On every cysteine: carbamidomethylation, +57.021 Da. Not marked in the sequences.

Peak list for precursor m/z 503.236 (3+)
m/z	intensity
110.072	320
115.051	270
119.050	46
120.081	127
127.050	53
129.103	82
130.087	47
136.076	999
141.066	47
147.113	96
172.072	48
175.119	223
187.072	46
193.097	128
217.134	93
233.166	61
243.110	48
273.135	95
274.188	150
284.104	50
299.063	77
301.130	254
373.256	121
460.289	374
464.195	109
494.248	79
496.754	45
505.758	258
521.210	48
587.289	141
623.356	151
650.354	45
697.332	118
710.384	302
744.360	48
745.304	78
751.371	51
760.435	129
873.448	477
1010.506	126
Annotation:
175.12 y1
274.19 y2
373.26 y3
460.29 y4
623.36 y5
710.38 y6
873.45 y7
1010.51 y8
505.76 y8^2
587.29 y9^2
697.33 y11^2
115.05 b2
172.07 b3
496.75 y8-H2O^2
273.14 int YH-CO
301.13 int YH
464.20 int YYH
110.07 H immonium
136.08 Y immonium
Possible sequences:
* GGGYYHYSYSVVR - firm, 99%
Modifications: none
Chemical formula: C70H94N18O20
Monoisotopic mass: 1506.6892 Da
Share of listed intensity explained: 76%
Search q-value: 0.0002
Observed mass: 1506.686 Da
Termini: one end was not made by the enzyme

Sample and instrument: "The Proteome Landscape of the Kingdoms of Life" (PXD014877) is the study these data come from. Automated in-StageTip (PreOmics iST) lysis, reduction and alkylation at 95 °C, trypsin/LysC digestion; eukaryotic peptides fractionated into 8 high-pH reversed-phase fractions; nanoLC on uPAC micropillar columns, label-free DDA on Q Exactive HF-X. Experimental condition: organism: Gallus gallus; fraction: high-pH fraction 7. The proteins had been digested by trypsin. The peptide ions were fragmented by HCD.